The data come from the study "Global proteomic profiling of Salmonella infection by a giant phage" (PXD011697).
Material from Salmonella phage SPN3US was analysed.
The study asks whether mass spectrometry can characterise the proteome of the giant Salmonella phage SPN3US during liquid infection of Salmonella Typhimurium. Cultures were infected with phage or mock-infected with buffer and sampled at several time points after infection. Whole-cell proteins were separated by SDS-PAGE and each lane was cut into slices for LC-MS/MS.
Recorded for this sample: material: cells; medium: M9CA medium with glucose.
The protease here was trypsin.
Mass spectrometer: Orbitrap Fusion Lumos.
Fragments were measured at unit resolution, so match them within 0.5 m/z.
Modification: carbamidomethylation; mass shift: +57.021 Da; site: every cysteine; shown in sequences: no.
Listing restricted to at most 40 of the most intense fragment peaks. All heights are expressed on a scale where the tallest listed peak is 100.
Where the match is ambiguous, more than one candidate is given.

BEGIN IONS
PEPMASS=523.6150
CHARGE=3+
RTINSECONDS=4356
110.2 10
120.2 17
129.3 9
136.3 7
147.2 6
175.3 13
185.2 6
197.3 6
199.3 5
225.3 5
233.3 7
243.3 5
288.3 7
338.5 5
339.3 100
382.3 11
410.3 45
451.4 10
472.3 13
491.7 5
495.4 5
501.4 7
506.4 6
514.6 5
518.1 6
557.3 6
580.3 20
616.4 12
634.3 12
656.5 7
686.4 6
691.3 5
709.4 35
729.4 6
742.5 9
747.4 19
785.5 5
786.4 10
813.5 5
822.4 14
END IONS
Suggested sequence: KFSSPSLLEEYLR, very high, 99%
Monoisotopic mass: 1567.8246 Da; Share of listed intensity explained: 37%; Bond coverage: 7 of 12; Residues whose order the peaks leave open: K1-S6
Labelled peaks:
ion	m/z
imm(F)	120.2
imm(Y)	136.3
y1	175.3
y2	288.3
y3	451.4
b9++	495.4
y4	580.3
b6-H2O	616.4
b6	634.3
y5-H2O	691.3
y5	709.4
b7-H2O	729.4
b7	747.4
y6	822.4